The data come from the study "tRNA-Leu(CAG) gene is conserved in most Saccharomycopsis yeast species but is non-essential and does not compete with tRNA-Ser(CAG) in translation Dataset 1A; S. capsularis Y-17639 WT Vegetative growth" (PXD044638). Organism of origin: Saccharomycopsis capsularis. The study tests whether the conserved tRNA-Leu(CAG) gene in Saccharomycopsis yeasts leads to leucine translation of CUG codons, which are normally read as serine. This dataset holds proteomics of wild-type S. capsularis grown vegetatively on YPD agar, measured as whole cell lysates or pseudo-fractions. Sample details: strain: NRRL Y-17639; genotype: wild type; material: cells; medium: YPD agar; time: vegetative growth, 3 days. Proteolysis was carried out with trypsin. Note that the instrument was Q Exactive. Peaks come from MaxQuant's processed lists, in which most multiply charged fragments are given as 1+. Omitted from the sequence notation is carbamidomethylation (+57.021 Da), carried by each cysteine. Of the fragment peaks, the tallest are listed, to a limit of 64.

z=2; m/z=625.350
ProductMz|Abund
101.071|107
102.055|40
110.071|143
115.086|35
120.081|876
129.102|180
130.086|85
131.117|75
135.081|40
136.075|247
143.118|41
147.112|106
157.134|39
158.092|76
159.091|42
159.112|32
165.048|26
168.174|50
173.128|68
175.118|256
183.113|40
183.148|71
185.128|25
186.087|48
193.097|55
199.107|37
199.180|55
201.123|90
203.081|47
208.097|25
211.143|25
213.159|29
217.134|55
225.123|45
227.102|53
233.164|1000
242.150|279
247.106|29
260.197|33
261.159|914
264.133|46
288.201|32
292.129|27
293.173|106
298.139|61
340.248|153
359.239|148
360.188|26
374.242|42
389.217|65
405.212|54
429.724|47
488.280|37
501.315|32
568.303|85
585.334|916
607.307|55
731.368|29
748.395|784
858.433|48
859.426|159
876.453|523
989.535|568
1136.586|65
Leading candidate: IFLQYPEALR
How sure: near certain, 99%
PTMs: none; Chemical formula: C60H92N14O15; Monoisotopic mass: 1248.6867 Da; Cleavages seen: 8 of 9; From protein: AP-3 complex subunit delta (DASC09_052500, A0AAV5QUR7); Residues: 181-190; Neutral mass: 1248.685 Da
Peaks accounted for: 101.071 -> immonium Q; 102.055 -> immonium E; 120.081 -> immonium F; 136.075 -> immonium Y; 157.134 -> int. AL-CO; 158.092 -> y1-NH3+; 175.118 -> y1+; 185.128 -> int. AL; 199.107 -> int. PE-CO; 227.102 -> int. PE; 233.164 -> a2+; 242.150 -> int. LQ; 261.159 -> b2+; 264.133 -> int. QY-CO; 288.201 -> y2+; 292.129 -> int. QY; 293.173 -> y5++; 298.139 -> int. PEA; 359.239 -> y3+; 374.242 -> b3+; 389.217 -> int. FLQ; 405.212 -> int. LQY; 429.724 -> y7-H2O++; 488.280 -> y4+; 568.303 -> y5-NH3+; 585.334 -> y5+; 731.368 -> y6-NH3+; 748.395 -> y6+; 859.426 -> y7-NH3+; 876.453 -> y7+; 989.535 -> y8+